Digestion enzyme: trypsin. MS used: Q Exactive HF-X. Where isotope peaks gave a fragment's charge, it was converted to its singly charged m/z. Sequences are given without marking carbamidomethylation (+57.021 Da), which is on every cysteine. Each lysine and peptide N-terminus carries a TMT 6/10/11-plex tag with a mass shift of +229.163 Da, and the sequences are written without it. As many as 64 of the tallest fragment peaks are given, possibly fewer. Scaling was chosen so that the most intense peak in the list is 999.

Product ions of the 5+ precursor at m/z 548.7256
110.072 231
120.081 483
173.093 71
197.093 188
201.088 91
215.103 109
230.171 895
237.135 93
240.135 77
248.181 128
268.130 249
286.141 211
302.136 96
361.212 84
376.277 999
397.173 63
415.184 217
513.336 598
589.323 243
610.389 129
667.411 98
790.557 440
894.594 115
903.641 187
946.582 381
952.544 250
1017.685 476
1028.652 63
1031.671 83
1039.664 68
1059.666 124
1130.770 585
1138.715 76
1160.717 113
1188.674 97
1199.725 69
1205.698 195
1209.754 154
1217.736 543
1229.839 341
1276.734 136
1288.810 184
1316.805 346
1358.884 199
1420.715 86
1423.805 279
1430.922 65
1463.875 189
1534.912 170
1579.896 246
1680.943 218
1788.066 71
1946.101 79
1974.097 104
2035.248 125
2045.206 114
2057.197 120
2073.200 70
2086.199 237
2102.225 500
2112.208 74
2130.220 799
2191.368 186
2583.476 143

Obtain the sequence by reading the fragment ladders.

Taking the precursor at m/z 548.7256 with its charge of 5+, we get a neutral mass of 2738.592 Da.

Starting from water plus a proton (19.018), the y series reads from the C-terminus:
y1 376.277: +357.259 = K(+229.16)
y2 513.336: +137.059 = H
y3 610.389: +97.053 = P
y4 667.411: +57.022 = G
y(n) 952.544: +285.133 = possibly E + R, or V + W (order not shown)
y(n) 1205.698: +253.154 = possibly P + R (order not shown)
y(n) 1276.734: +71.036 = A
y(n) 1423.805: +147.071 = F
y(n) 1579.896: +156.091 = possibly R, or G + V (order not shown)
y(n) 1680.943: +101.047 = T
Gap between the last y ion and the whole peptide (MH+): 1058.66 = a gap, not read here

Beginning at a proton (1.007), read the b ions from the N-terminus:
b1 361.212: +360.205 = M with the terminal +229.16
b3 589.323: +228.111 = possibly D + L/I, or E + V, or M + P (order not shown)
b4 946.582: +357.259 = K(+229.16)
b5 1059.666: +113.084 = L/I
b6 1160.717: +101.051 = T
b7 1217.736: +57.019 = G
b8 1316.805: +99.069 = V
b9 1463.875: +147.070 = F
b10 1534.912: +71.037 = A
b12 1788.066: +253.154 = possibly P + R (order not shown)
b(n) 2073.200: +285.134 = possibly E + R, or V + W (order not shown)
b(n) 2130.220: +57.020 = G
Mass difference, last b ion to MH+ minus H2O: 591.37 = a gap, not read here

These singly charged ions give only part of the sequence: M{228.111}KLTGVFA{253.154}{285.134}GPHK. Read L as L or I.

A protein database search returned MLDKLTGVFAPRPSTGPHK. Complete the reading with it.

228.111: LD, 228.111 by calculation
253.154: PR, 253.154 by calculation
285.134: PST, 285.132 by calculation
The whole peptide comes to 2738.587 Da, against 2738.592 measured.

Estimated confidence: firm, 99%
Labelled peaks: 110.07 -> H immonium | 120.08 -> F immonium | 230.17 -> tag ion | 268.13 -> internal PST-H2O | 286.14 -> internal PST | 361.21 -> b1 | 376.28 -> y1 | 513.34 -> y2 | 589.32 -> b3 | 610.39 -> y3 | 667.41 -> y4 | 946.58 -> b4 | 952.54 -> y7 | 1031.67 -> a5 | 1059.67 -> b5 | 1160.72 -> b6 | 1188.67 -> y9-NH3 | 1199.73 -> b7-H2O | 1205.70 -> y9 | 1217.74 -> b7 | 1276.73 -> y10 | 1288.81 -> a8 | 1316.81 -> b8 | 1423.81 -> y11 | 1463.88 -> b9 | 1534.91 -> b10 | 1579.90 -> y13 | 1680.94 -> y14 | 1788.07 -> b12 | 2045.21 -> a15 | 2073.20 -> b15 | 2102.23 -> a16 | 2112.21 -> b16-H2O | 2130.22 -> b16